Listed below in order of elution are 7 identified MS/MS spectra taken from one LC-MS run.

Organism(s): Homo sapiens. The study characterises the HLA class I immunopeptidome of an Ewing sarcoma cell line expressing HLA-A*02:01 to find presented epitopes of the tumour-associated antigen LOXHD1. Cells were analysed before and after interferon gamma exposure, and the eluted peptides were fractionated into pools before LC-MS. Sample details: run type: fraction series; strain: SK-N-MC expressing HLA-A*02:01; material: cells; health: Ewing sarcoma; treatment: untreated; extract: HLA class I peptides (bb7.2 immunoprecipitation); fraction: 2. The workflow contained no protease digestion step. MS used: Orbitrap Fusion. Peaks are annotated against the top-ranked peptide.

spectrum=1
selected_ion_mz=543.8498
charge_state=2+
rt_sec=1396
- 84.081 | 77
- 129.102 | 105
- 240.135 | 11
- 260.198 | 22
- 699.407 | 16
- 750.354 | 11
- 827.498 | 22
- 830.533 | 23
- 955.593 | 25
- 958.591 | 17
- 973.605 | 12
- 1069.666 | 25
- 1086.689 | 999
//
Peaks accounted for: K-NH3 immonium 84.081 | b2-NH3 240.135 | y2 260.198 | b6 699.407 | b7 827.498 | y7 830.533 | b8 955.593 | y8 958.591 | parent 1086.689
Likeliest peptide: KQIETVKKL 0.90
Formula: C49H91N13O14; Monoisotopic mass: 1085.6808 Da; Source protein: Protein CIP2A (CIP2A, Q8TCG1); Precursor neutral mass: 1085.685 Da; Order not fixed by the main ion series: I3-V6

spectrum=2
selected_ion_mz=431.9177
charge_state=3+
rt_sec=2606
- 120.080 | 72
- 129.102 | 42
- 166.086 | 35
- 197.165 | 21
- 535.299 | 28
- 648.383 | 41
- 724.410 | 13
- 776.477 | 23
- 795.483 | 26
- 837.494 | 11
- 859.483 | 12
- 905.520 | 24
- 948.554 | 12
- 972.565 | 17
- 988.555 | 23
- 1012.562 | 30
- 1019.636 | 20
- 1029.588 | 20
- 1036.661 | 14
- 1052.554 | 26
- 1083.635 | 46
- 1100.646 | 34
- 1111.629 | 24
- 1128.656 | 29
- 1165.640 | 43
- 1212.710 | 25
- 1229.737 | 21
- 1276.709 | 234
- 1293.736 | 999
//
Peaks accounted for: F immonium 120.080 | y1 166.086 | y4 535.299 | y5 648.383 | y6 776.477 | y7 905.520 | y8-CH4SO 988.555 | b8-NH3 1012.562 | b8 1029.588 | y8 1052.554 | b9-NH3 1111.629 | b9 1128.656 | y9 1165.640 | parent 1293.736
Likeliest peptide: KIM[Oxidation]EKIRNVF 0.99
Formula: C58H100N16O15S; Monoisotopic mass: 1292.7275 Da; Precursor neutral mass: 1292.731 Da; Order not fixed by the main ion series: R7-N8

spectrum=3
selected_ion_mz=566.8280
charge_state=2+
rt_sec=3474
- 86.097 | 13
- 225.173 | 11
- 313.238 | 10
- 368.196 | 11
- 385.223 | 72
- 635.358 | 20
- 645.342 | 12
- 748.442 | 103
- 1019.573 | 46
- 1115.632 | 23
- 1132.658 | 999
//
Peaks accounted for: L/I immonium 86.097 | b3-NH3 368.196 | b3 385.223 | b5 645.342 | y6 748.442
Likeliest peptide: RLDPYLRSL 0.90
Formula: C51H85N15O14; Monoisotopic mass: 1131.6400 Da; Source protein: Anaphase-promoting complex subunit 2 (ANAPC2, Q9UJX6); Precursor neutral mass: 1131.641 Da; Order not fixed by the main ion series: R1-D3, P4-Y5, L6-L9

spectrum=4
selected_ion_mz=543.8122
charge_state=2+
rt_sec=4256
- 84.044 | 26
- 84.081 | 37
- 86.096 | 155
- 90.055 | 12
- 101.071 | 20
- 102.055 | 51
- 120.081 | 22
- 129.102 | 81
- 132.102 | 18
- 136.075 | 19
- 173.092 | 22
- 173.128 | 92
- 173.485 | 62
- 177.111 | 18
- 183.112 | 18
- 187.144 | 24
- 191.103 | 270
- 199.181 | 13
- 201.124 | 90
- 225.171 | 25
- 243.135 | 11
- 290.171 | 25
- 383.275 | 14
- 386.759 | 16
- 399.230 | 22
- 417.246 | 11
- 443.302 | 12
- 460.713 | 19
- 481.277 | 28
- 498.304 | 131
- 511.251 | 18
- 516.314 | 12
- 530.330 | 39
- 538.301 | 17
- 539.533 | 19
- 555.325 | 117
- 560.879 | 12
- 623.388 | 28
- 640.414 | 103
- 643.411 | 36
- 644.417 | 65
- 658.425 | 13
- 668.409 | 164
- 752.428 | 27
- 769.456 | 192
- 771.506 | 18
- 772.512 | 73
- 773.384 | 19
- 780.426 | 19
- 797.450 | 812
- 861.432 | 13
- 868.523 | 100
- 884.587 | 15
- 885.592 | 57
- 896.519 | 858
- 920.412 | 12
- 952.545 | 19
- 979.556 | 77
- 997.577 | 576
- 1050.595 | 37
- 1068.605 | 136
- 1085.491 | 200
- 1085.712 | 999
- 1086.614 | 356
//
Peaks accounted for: E-H2O immonium 84.044 | L/I immonium 86.096 | y1 90.055 | E immonium 102.055 | y2-H2O 173.092 | y2 191.103 | internal-LE 243.135 | y3 290.171 | b3 383.275 | b7++ 399.230 | b4-NH3 481.277 | b4 498.304 | b5-NH3 538.301 | b5 555.325 | a6 640.414 | b6 668.409 | a7 769.456 | b7-NH3 780.426 | b7 797.450 | a8 868.523 | b8 896.519 | b9-H2O 979.556 | parent 1086.614
Likeliest peptide: RLLDGLEVTA 0.99
Formula: C47H83N13O16; Monoisotopic mass: 1085.6081 Da; Source protein: Striatin-interacting protein 1 (STRIP1, Q5VSL9); Precursor neutral mass: 1085.610 Da; Order not fixed by the main ion series: R1-L3
Probable second peptide in the scan: TVIKLIERL/2 at m/z 542.86, with y1 132.102 | b2 201.124 | y3 417.246 | y4 530.330 | y5 643.411 | y6 771.506 | y7 884.587

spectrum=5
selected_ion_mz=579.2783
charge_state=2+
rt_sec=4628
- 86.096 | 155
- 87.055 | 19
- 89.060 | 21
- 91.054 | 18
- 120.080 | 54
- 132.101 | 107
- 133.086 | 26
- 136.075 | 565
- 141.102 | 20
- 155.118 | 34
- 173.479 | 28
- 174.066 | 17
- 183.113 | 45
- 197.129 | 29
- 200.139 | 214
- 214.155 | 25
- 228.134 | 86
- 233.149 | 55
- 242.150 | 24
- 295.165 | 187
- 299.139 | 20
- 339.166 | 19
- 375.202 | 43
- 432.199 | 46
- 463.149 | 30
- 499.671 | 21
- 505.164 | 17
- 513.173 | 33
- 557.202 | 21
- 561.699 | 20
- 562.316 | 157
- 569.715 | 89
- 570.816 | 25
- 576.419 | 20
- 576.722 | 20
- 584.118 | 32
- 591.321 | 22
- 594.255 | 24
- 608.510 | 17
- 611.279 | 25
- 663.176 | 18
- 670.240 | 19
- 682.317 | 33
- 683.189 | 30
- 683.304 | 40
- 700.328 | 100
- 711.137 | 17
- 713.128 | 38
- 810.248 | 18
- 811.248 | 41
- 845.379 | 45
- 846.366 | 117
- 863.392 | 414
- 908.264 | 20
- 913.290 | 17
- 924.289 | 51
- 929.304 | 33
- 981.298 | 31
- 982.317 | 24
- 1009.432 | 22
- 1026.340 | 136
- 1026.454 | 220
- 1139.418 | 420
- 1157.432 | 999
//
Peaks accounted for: L/I immonium 86.096 | N immonium 87.055 | y1 132.101 | Y immonium 136.075 | a2 214.155 | b2 242.150 | y2 295.165 | b3-NH3 339.166 | b6-H2O 611.279 | b7-H2O 682.317 | b7-NH3 683.304 | b7 700.328 | b8-H2O 845.379 | b8-NH3 846.366 | b8 863.392 | b9-NH3 1009.432 | b9 1026.454
Likeliest peptide: QLNDSAAYYL 0.90
Formula: C52H76N12O18; Monoisotopic mass: 1156.5401 Da; Precursor neutral mass: 1156.542 Da; Order not fixed by the main ion series: Q1-L2, N3-A7

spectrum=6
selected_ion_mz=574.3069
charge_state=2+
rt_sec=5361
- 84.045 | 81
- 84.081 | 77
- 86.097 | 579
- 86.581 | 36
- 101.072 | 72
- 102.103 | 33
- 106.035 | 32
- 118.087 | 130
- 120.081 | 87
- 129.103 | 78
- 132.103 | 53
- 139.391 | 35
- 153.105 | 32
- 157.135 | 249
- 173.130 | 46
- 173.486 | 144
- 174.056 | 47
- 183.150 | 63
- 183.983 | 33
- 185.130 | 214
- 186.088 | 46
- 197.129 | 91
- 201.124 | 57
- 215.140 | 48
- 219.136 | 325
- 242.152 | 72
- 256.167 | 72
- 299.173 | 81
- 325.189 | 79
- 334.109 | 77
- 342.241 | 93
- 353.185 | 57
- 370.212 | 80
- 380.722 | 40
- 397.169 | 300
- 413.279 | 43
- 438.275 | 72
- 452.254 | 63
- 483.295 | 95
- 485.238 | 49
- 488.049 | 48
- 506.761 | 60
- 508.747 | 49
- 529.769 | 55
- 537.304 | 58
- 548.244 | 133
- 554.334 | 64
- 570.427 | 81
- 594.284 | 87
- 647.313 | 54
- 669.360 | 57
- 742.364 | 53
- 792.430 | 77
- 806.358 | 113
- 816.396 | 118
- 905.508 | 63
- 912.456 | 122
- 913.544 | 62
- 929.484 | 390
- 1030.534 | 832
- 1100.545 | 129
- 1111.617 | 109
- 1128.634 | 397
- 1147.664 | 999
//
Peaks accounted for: L/I immonium 86.097 | y1 118.087 | a2 157.135 | b2 185.130 | internal-AN 186.088 | internal-LT-H2O 197.129 | y2-H2O 201.124 | internal-LT 215.140 | y2 219.136 | b3 256.167 | internal-LAN 299.173 | internal-ADM[Oxidation] 334.109 | b4-NH3 353.185 | b4 370.212 | b5 483.295 | b6-NH3 537.304 | b6 554.334 | y5 594.284 | y6-H2O 647.313 | b7 669.360 | b8 816.396 | b9-NH3 912.456 | b9 929.484 | b10 1030.534
Likeliest peptide: ALANLADM[Oxidation]LTV 0.99
Formula: C49H86N12O17S; Monoisotopic mass: 1146.5955 Da; Source protein: Gem-associated protein 4 (GEMIN4, P57678); Precursor neutral mass: 1146.599 Da; Order not fixed by the main ion series: A1-L2

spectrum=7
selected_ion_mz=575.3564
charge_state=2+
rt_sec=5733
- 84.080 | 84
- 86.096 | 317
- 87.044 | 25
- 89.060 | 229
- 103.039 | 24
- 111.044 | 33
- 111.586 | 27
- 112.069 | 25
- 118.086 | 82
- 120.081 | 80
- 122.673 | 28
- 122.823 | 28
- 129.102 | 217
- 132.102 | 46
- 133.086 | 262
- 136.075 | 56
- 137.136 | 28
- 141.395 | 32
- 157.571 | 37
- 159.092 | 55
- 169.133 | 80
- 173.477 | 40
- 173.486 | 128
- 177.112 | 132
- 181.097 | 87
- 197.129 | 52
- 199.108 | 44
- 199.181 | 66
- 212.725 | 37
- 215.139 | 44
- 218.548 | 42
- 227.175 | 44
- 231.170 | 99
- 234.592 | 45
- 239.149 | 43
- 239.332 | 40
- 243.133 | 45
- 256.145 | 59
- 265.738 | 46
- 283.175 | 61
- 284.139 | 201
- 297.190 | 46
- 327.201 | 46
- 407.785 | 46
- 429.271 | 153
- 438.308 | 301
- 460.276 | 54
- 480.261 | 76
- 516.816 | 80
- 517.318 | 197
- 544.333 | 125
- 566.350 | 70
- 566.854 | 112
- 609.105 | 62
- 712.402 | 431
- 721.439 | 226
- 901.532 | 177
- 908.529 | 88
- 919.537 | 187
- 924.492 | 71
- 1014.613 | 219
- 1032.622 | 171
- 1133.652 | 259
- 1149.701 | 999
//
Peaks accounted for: K-NH3 immonium 84.080 | L/I immonium 86.096 | y1 118.086 | W immonium 159.092 | y2 231.170 | y4 429.271 | b4 438.308 | b8++ 460.276 | internal-PVPW 480.261 | b9++ 516.816 | parent-H2O++ 566.350 | y6 712.402 | b6 721.439 | b8-H2O 901.532 | y8 908.529 | b8 919.537 | b9-H2O 1014.613 | b9 1032.622 | parent 1149.701
Likeliest peptide: KLPVPWPTLV 0.99
Formula: C58H92N12O12; Monoisotopic mass: 1148.6958 Da; Source protein: Green fluorescent protein (GFP, P42212); Precursor neutral mass: 1148.698 Da; Order not fixed by the main ion series: K1-L2, P3-V4, P5-W6, P7-T8